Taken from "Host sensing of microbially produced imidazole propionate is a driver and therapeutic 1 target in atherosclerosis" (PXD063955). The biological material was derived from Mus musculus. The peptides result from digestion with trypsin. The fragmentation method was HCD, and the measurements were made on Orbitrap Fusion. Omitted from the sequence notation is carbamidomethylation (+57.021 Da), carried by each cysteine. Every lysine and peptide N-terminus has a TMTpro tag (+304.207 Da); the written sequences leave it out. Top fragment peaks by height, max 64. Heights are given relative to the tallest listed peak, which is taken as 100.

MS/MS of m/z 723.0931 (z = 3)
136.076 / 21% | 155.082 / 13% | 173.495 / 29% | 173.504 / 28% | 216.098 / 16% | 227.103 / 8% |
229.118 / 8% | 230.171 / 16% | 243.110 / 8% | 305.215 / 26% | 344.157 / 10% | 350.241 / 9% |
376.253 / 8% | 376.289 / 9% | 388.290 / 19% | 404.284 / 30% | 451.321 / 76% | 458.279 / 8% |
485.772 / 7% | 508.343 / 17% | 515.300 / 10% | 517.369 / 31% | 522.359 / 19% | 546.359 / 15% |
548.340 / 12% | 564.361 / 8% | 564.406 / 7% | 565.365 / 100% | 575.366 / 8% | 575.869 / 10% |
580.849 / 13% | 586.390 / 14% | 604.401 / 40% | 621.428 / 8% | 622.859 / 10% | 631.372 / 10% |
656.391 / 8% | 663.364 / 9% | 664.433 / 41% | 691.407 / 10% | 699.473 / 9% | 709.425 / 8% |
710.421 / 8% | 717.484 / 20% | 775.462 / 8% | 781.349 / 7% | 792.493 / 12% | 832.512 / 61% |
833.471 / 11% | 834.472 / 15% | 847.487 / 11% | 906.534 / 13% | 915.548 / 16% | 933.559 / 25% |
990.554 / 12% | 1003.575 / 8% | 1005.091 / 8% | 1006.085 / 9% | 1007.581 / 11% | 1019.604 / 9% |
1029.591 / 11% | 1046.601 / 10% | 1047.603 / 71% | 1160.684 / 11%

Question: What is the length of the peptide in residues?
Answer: It contains 14 residues.

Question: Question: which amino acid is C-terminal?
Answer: K = lysine.

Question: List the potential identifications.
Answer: VLSLDTNITNQVNK (99%)

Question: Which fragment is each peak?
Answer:
ion	m/z
y1	451.321
y2	565.365
y3	664.433
y4	792.493
y5	906.534
y6	1007.581
b1	404.284
b2	517.369
b3	604.401
b4	717.484
b5	832.512
b6	933.559
b7	1047.603
b8	1160.684
y2-NH3	548.340
y4-NH3	775.462
y6-NH3	990.554
b3-H2O	586.390
b4-H2O	699.473
b6-H2O	915.548
b7-H2O	1029.591
a1	376.289
a7	1019.604
int. TN	216.098
int. LD	229.118
int. NQ	243.110
int. TNQ	344.157
intact tag	305.215

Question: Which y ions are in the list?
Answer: y1, y2, y3, y4, y5 and y6.

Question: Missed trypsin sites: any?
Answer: The peptide contains none.

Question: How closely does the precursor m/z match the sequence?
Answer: The mass error is +3.2 ppm, as the calculated m/z is 723.0908.

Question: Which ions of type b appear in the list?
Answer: b1, b2, b3, b4, b5, b6, b7 and b8.